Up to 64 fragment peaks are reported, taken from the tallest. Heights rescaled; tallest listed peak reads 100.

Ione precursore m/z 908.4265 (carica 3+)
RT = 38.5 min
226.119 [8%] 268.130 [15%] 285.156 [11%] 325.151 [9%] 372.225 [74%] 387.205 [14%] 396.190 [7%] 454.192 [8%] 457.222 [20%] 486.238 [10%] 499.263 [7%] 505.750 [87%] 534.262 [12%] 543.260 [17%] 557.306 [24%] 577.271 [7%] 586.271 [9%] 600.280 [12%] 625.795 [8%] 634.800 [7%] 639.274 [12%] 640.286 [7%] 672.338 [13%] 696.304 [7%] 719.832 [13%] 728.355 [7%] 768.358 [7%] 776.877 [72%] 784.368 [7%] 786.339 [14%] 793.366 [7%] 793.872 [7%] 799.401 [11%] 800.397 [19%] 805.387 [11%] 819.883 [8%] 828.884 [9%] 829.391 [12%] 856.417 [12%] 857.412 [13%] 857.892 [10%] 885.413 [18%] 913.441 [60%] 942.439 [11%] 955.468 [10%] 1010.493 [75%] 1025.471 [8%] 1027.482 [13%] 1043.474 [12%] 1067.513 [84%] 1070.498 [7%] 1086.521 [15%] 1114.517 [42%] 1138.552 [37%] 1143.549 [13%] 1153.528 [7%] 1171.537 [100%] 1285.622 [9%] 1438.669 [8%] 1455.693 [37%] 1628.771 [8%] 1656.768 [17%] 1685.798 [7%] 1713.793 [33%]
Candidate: VSAGERGEP(+15.99)GAP(+15.99)GP(+15.99)AGFAGPP(+15.99)GADGQPGAK, probability 0.30
Precursor neutral mass: 2722.258 Da
Ion assignments:
226.119 [8%][int(QP)] 268.130 [15%][int(GPP(+15.99))] 285.156 [11%][?] 325.151 [9%][int(GPP(+15.99)G)] 372.225 [74%][y4] 387.205 [14%][?] 396.190 [7%][?] 454.192 [8%][int(PP(+15.99)GAD)] 457.222 [20%][y10++] 486.238 [10%][?] 499.263 [7%][?] 505.750 [87%][y11++] 534.262 [12%][y12++] 543.260 [17%][?] 557.306 [24%][y6] 577.271 [7%][?] 586.271 [9%][?] 600.280 [12%][?] 625.795 [8%][?] 634.800 [7%][y14-NH3++] 639.274 [12%][?] 640.286 [7%][?] 672.338 [13%][y7] 696.304 [7%][?] 719.832 [13%][b16++] 728.355 [7%][?] 768.358 [7%][?] 776.877 [72%][?] 784.368 [7%][b17-H2O++] 786.339 [14%][?] 793.366 [7%][b17++] 793.872 [7%][b17++ 13C] 799.401 [11%][?] 800.397 [19%][y9] 805.387 [11%][?] 819.883 [8%][b18-H2O++] 828.884 [9%][b18++] 829.391 [12%][b18++ 13C] 856.417 [12%][?] 857.412 [13%][?] 857.892 [10%][?] 885.413 [18%][?] 913.441 [60%][y10] 942.439 [11%][?] 955.468 [10%][?] 1010.493 [75%][y11] 1025.471 [8%][y23-NH3++] 1027.482 [13%][b11] 1043.474 [12%][?] 1067.513 [84%][y12] 1070.498 [7%][?] 1086.521 [15%][?] 1114.517 [42%][?] 1138.552 [37%][y13] 1143.549 [13%][?] 1153.528 [7%][?] 1171.537 [100%][?] 1285.622 [9%][y14] 1438.669 [8%][b16] 1455.693 [37%][?] 1628.771 [8%][a18] 1656.768 [17%][b18] 1685.798 [7%][a19] 1713.793 [33%][b19]

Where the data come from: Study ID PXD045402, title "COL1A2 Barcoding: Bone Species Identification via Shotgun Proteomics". Sample details: material: bone; organism: Xiphias gladius (swordfish); extract: EDTA-decalcified, heat-gelatinized collagen, trypsin digest. Digestion: trypsin. Which instrument and fragmentation? Q Exactive and HCD.